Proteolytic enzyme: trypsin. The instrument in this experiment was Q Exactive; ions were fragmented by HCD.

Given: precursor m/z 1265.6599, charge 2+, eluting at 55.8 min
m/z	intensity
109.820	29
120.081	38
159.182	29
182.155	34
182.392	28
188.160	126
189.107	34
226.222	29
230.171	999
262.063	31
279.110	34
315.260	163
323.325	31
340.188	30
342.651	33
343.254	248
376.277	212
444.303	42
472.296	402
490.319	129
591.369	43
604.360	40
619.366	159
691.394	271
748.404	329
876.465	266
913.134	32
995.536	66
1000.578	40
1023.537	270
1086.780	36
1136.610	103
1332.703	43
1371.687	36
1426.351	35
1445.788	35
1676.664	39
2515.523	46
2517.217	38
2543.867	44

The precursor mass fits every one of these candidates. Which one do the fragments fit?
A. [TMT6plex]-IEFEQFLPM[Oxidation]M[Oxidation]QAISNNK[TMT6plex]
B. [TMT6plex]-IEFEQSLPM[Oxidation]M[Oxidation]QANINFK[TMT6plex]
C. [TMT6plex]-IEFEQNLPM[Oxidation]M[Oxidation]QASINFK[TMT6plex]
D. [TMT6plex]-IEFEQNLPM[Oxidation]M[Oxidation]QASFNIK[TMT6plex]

The answer is A. Count of matched b and y ions: 11 for A, 6 for B, 6 for C and 6 for D.

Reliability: almost certain, 99%
Interpreted peaks: 120.081 immonium F, 230.171 cleaved tag, 315.260 a1, 343.254 b1, 376.277 y1, 444.303 a2, 472.296 b2, 490.319 y2, 591.369 a3, 604.360 y3, 619.366 b3, 691.394 y4, 748.404 b4, 876.465 b5, 995.536 a6, 1023.537 b6, 1136.610 b7